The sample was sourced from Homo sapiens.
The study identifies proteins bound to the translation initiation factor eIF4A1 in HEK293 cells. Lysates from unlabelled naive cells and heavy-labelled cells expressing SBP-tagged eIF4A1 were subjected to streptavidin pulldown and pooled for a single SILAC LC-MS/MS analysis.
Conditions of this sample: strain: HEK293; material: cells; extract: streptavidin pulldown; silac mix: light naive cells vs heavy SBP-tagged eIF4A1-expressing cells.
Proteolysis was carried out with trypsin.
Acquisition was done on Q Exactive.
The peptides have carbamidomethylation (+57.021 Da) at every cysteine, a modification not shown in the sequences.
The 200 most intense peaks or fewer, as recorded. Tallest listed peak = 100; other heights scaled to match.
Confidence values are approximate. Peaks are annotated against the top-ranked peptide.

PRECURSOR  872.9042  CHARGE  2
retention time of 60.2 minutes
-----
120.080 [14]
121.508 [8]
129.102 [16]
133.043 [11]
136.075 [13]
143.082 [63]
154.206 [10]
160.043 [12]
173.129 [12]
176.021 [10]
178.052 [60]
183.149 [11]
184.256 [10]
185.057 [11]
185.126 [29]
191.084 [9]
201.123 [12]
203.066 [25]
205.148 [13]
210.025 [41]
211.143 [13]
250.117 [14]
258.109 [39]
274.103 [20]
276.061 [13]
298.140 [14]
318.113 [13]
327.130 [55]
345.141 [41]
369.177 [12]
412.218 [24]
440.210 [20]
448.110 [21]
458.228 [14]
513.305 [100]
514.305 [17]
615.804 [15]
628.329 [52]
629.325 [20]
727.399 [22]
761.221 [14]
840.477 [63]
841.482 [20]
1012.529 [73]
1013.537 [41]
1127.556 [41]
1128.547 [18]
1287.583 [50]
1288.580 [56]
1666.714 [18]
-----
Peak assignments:
133.04,imm C(cam)
143.08,b(2)
173.13,internal SI-28
185.06,internal DS-18
185.13,y(1)
201.12,internal SI
203.07,internal DS
258.11,b(3)
274.10,internal ADS
327.13,b(4)-18
345.14,b(4)
440.21,b(5)-18
448.11,internal CDGD
458.23,b(5)
513.31,y(4)
514.31,y(4) M+1
628.33,y(5)
727.40,y(6)
840.48,y(7)
841.48,y(7) M+1
1012.53,y(9)
1013.54,y(9) M+1
1127.56,y(10)
1287.58,y(11)
1288.58,y(11) M+1
Best match: AADSICDGDLVDSQIR(+10) (confidence 99%)
Calculated mass: 1743.7973 Da
Residues the ladder does not order: G8-D9, S13-I15